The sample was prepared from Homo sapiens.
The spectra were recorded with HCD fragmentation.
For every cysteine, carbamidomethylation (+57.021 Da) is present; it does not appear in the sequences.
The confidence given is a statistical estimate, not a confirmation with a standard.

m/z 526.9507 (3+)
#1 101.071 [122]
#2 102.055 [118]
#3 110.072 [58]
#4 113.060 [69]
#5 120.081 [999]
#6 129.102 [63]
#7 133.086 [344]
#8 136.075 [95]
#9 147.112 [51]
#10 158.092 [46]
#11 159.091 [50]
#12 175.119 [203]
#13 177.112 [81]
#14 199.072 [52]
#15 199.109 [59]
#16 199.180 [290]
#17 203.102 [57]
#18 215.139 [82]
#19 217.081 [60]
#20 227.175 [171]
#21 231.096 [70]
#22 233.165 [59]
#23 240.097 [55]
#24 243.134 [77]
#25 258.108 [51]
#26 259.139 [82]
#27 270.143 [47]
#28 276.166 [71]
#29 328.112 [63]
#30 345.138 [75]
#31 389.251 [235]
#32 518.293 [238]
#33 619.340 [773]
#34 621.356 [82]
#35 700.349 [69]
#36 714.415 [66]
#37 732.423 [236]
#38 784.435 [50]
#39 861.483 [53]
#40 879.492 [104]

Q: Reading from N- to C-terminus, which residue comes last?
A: Arginine (R)

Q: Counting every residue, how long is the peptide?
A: Number of residues: 13.

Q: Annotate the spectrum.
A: 101.071 = Imm-Q, 102.055 = Imm-E, 120.081 = Imm-F, 158.092 = y1-NH3, 175.119 = y1, 199.072 = int. ES-H2O, 199.180 = a2, 203.102 = int. TE-CO, 215.139 = int. LT, 217.081 = int. ES, 227.175 = b2, 231.096 = int. TE, 240.097 = int. EQ-H2O, 243.134 = int. LE, 258.108 = int. EQ, 259.139 = y2-NH3, 276.166 = y2, 345.138 = int. SEQ, 389.251 = y3, 518.293 = y4, 619.340 = y5, 700.349 = b6, 714.415 = y6-H2O, 732.423 = y6, 861.483 = y7-H2O, 879.492 = y7

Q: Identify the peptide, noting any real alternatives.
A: LLESEQFLTELTR
Chance of being right: 99%